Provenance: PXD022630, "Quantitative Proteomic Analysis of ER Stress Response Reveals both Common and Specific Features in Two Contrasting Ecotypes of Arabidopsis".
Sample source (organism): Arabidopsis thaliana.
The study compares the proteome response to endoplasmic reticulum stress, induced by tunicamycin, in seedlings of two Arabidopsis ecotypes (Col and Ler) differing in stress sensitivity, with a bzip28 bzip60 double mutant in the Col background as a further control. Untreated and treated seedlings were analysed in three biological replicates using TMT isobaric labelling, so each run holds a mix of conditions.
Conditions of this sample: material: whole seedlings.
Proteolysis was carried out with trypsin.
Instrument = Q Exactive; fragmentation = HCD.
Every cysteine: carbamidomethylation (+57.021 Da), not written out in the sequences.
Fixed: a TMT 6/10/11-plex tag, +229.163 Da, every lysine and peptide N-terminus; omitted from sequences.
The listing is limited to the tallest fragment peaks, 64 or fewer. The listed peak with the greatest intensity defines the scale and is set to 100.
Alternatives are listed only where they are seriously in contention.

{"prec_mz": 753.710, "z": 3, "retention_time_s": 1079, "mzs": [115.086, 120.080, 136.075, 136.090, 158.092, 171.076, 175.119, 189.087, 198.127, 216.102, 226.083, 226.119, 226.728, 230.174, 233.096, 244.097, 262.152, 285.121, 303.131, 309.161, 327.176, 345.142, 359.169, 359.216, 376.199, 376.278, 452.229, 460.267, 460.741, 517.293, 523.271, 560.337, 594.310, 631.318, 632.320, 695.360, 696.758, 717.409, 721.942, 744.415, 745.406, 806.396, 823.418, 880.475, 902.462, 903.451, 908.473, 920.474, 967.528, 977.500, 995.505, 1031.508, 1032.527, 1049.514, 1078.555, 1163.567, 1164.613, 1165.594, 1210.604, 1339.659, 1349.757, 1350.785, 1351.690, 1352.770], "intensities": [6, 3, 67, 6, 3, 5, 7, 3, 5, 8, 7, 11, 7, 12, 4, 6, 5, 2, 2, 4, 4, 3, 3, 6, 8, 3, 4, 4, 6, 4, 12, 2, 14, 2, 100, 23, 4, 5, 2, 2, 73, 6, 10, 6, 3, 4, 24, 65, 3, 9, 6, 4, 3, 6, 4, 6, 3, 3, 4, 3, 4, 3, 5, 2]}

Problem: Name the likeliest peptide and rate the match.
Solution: ETGDIYSTNEPQTAFNSR - 99%

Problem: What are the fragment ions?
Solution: imm F = 120.080 | imm Y = 136.075 | y1-NH3 = 158.092 | ST-H2O internal = 171.076 | y1 = 175.119 | ST internal = 189.087 | PQ-CO internal = 198.127 | TN internal = 216.102 | NE-H2O internal = 226.083 | PQ internal = 226.119 | whole tag = 230.174 | NE internal = 244.097 | y2 = 262.152 | STN-H2O internal = 285.121 | STN internal = 303.131 | PQT-H2O internal = 309.161 | PQT internal = 327.176 | TNE internal = 345.142 | y3-NH3 = 359.169 | b1 = 359.216 | y3 = 376.199 | y8-NH3²⁺ = 452.229 | b2 = 460.267 | y8²⁺ = 460.741 | b3 = 517.293 | y4 = 523.271 | y5 = 594.310 | b4 = 632.320 | y6 = 695.360 | a5 = 717.409 | b5 = 745.406 | y7-NH3 = 806.396 | y7 = 823.418 | a6 = 880.475 | y8-H2O = 902.462 | y8-NH3 = 903.451 | b6 = 908.473 | y8 = 920.474 | b7-H2O = 977.500 | b7 = 995.505 | y9-H2O = 1031.508 | y9-H2O+i = 1032.527 | y9 = 1049.514 | b8-H2O = 1078.555 | y10 = 1163.567 | b9 = 1210.604 | b10 = 1339.659

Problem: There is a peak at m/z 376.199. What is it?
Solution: m/z 376.199 is due to y3, that is, the last 3 residues (NSR), charge 1+.

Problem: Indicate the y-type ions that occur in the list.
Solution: y1, y2, y3, y4, y5, y6, y7, y8, y9 and y10.